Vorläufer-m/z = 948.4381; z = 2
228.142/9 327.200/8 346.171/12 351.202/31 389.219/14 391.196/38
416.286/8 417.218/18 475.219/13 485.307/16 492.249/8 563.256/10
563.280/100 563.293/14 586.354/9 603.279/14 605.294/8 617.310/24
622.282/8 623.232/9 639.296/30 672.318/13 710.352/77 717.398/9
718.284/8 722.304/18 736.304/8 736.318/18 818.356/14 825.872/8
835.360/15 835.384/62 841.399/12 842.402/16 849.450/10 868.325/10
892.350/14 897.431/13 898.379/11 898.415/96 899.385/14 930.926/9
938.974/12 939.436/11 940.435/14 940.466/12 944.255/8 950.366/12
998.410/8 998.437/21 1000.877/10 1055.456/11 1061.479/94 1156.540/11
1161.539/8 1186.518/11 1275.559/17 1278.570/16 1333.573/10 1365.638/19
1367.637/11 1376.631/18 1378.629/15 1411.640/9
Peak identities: 351.202 [y3]; 563.280 [y5]; 710.352 [y6]; 841.399 [y7]; 898.415 [y8]; 1061.479 [y9]; 1275.559 [y11]; 1376.631 [y12]; 391.196 [b3]; 736.318 [b6]; 835.384 [b7]; 998.437 [b8]; 1055.456 [b9]; 1186.518 [b10]; 1333.573 [b11]; 825.872 [y14-H2O^2]; 603.279 [b5-H2O]; 818.356 [b7-NH3]; 939.436 [prec-H2O^2]
Possible sequences:
* INYETDVYGMFPDFGK (confidence 99%)
PTMs: none
Chemical formula: C88H122N18O27S
Monoisotopic mass: 1894.8448 Da
Error: +8.9 ppm
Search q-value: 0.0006
Protein match: Crotonobetainyl-CoA reductase (NEF87_000713, A0ABY6HLN8)
Taxon: Candidatus Lokiarchaeum
Probable second peptide in the scan: IATMISEAETMMTPLQK [z=2] - 417.218 [b4]; 485.307 [y4]; 586.354 [y5]; 717.398 [y6]; 1365.638 [y12]

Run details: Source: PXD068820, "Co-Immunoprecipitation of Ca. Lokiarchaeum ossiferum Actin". Organism(s): Candidatus Lokiarchaeum ossiferum. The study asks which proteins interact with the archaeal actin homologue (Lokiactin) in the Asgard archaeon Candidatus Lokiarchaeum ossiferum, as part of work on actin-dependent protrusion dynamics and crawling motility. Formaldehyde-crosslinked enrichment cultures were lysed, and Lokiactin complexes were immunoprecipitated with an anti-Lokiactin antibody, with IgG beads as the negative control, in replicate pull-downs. Sample conditions: material: formaldehyde-crosslinked cell lysate; treatment: IgG beads (control); extract: immunoprecipitation, on-bead digest. Peptides were produced with trypsin as the protease. The data come from timsTOF HT.